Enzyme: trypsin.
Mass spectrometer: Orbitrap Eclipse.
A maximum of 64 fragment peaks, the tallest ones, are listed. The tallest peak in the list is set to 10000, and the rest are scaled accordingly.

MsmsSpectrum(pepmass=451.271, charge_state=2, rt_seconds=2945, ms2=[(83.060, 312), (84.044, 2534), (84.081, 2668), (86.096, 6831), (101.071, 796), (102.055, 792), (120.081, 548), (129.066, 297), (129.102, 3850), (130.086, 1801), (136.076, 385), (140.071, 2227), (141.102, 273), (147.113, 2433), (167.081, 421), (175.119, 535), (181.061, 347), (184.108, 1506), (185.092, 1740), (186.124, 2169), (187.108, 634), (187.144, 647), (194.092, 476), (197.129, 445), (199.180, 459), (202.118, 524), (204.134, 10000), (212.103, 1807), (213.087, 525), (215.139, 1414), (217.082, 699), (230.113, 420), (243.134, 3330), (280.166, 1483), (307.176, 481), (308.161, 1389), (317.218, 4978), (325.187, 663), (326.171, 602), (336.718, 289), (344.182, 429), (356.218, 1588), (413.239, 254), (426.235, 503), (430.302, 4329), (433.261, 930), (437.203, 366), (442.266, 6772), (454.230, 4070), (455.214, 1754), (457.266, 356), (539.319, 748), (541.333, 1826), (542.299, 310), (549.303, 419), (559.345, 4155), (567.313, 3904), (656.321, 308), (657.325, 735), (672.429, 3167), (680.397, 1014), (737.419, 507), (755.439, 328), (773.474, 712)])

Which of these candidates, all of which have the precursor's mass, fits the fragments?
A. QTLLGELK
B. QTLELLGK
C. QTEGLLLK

B = QTLELLGK. Matched b and y ions stand at 7 for A, 9 for B and 6 for C.

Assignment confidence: 99%
Fragment assignments: 204.13 y2 | 86.10 imm L/I | 442.27 precursor-H2O²⁺ | 317.22 y3 | 430.30 y4 | 559.35 y5 | 454.23 b4-H2O | 567.31 b5-H2O | 129.10 y1-H2O | 243.13 internal LE | 672.43 y6 | 84.08 imm K-NH3 | 84.04 imm E-H2O | 147.11 y1 | 186.12 y2-H2O | 541.33 y5-H2O | 212.10 b2-H2O | 130.09 y1-NH3 | 455.21 b4-NH3 | 356.22 internal LEL | 215.14 internal TL | 680.40 b6-H2O | 101.07 a1 | 102.06 imm E | 773.47 y7 | 325.19 b3-H2O | 187.14 internal TL-CO | 187.11 y2-NH3 | 326.17 b3-NH3 | 213.09 b2-NH3 | 202.12 a2 | 737.42 b7-H2O | 197.13 internal TL-H2O | 344.18 internal TLE | 230.11 b2 | 457.27 internal TLEL | 336.72 y6²⁺ | 413.24 internal ELLG